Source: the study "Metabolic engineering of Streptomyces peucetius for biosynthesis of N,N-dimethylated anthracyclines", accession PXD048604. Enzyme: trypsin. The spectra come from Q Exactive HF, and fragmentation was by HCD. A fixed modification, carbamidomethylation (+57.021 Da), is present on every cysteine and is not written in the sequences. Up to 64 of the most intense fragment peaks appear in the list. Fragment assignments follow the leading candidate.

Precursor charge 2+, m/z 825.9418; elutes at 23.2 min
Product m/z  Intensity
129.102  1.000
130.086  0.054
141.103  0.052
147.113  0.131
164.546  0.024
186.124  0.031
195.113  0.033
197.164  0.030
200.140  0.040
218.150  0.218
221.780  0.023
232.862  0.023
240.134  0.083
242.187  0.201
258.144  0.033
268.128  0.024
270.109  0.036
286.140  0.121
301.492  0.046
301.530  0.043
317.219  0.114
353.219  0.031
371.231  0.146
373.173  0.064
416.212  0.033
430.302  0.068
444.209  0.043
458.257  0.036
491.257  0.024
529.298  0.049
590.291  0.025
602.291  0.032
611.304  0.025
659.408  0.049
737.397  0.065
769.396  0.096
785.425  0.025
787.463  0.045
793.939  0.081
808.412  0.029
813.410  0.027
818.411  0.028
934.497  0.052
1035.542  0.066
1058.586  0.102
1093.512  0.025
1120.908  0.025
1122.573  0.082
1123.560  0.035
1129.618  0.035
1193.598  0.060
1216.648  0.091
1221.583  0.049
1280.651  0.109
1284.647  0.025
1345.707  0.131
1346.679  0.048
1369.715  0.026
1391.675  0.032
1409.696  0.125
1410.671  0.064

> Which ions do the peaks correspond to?
147.113 [y1]; 218.150 [y2]; 317.219 [y3]; 430.302 [y4]; 659.408 [y6]; 787.463 [y7]; 934.497 [y8]; 1035.542 [y9]; 1122.573 [y10]; 1193.598 [y11]; 1280.651 [y12]; 1409.696 [y13]; 769.396 [y14^2+]; 242.187 [b2]; 371.231 [b3]; 458.257 [b4]; 529.298 [b5]; 1093.512 [b10]; 1221.583 [b11]; 611.304 [b11^2+]; 129.102 [y1-18]; 130.086 [y1-17]; 200.140 [y2-18]; 1058.586 [y10-64]; 1129.618 [y11-64]; 1216.648 [y12-64]; 1391.675 [y13-18]; 737.397 [y14-64^2+]; 353.219 [b3-18]; 602.291 [b11-18^2+]; 793.939 [precursor-64^2+]; 240.134 [KE-18 internal]; 258.144 [KE internal]; 416.212 [KESA internal]

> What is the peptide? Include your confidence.
IKESASTM(+15.99)QTQLVAK (99%)

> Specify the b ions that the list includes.
b2, b3, b4, b5, b10 and b11.

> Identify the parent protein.
Tellurite resistance TerB family protein (OGH68_17955, A0ABY6I864), residues 7 to 21.